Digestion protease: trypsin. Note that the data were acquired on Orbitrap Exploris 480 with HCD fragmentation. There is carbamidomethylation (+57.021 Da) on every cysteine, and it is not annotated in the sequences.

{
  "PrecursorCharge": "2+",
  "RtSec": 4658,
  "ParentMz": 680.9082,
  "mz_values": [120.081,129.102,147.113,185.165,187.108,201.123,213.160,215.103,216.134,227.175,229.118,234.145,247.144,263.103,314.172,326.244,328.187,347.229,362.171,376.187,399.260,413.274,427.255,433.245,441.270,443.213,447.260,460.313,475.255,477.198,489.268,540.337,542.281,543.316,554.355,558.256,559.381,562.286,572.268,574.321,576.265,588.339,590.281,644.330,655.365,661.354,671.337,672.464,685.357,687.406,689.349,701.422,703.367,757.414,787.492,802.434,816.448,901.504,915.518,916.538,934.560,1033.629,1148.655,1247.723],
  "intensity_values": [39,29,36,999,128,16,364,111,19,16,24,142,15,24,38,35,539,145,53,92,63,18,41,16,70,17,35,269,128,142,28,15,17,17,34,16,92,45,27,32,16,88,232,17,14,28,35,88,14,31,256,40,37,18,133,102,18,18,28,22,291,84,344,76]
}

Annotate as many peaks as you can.
120.081 = Imm-F | 129.102 = y1-H2O | 147.113 = y1 | 185.165 = a2 | 187.108 = int. VD-CO | 201.123 = int. LS | 213.160 = b2 | 215.103 = int. VD | 216.134 = y2-H2O | 227.175 = int. LL | 229.118 = int. DL | 234.145 = y2 | 247.144 = int. VF | 263.103 = int. FD | 314.172 = int. VDV | 326.244 = int. LVL | 328.187 = b3 | 347.229 = y3 | 362.171 = int. DVF | 376.187 = int. FDL | 399.260 = a4 | 413.274 = int. VLLS | 427.255 = b4 | 441.270 = int. DLVL | 460.313 = y4 | 475.255 = int. VFDL | 477.198 = int. DVFD | 559.381 = y5 | 574.321 = b5 | 661.354 = a6 | 671.337 = b6-H2O | 672.464 = y6 | 689.349 = b6 | 787.492 = y7 | 802.434 = b7 | 901.504 = b8 | 934.560 = y8 | 1033.629 = y9 | 1148.655 = y10 | 1247.723 = y11

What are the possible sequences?
1) IVDVFDLVLLSK	almost certain, 99%

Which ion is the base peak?
mz=185.165; ion=a2; description=the first 2 residues (IV), charge 1+, minus CO

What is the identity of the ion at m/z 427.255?
m/z 427.255 is labelled b4, which refers to the first 4 residues (IVDV), charge 1+.

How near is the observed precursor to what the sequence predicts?
With a calculated m/z of 680.9080, the error comes to +0.4 ppm.

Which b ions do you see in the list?
b2, b3, b4, b5, b6, b7 and b8.